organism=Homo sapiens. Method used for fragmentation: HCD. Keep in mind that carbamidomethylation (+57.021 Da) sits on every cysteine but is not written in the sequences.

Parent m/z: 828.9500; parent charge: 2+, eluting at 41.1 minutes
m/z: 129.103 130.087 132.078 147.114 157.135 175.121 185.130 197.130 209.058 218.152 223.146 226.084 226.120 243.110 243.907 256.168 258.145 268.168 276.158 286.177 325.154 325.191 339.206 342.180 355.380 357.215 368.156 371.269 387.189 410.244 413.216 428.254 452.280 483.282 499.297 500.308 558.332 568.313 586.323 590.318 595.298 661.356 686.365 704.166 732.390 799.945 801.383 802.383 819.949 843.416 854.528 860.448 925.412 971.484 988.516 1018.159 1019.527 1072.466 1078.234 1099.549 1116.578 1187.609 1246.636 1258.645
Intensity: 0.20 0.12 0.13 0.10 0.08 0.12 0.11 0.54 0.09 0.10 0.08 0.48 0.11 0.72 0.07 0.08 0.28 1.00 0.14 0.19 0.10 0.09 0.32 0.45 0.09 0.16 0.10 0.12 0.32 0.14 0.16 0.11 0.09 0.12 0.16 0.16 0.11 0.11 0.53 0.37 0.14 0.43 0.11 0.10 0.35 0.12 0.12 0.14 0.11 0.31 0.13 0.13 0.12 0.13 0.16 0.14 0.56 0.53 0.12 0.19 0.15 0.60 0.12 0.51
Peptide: LTALAAQQQAAGKEEK
Assignment confidence: 99%
Molecular formula: C70H121N21O25; Monoisotopic mass: 1655.8842 Da; Bond coverage: 11 of 15; Protein's organism: Homo sapiens; Observed mass: 1655.885 Da
Fragment matches: b3-H2O (268.17), y11 (1187.61), b2-H2O (197.13), y12 (1258.65), y6 (661.36), y5 (590.32), y7 (732.39), y3-H2O (387.19), y8-NH3 (843.42), y2-H2O (258.15), y1-H2O (129.10), b3 (286.18), y10-NH3 (1099.55), y9 (988.52), internal TALA (357.22), y10 (1116.58), y2 (276.16), y8 (860.45), y9-NH3 (971.48), y1-NH3 (130.09), internal AL (185.13), y13²⁺ (686.37), precursor-H2O²⁺ (819.95), y1 (147.11), b5-H2O (452.28), internal AL-CO (157.14), internal ALA (256.17)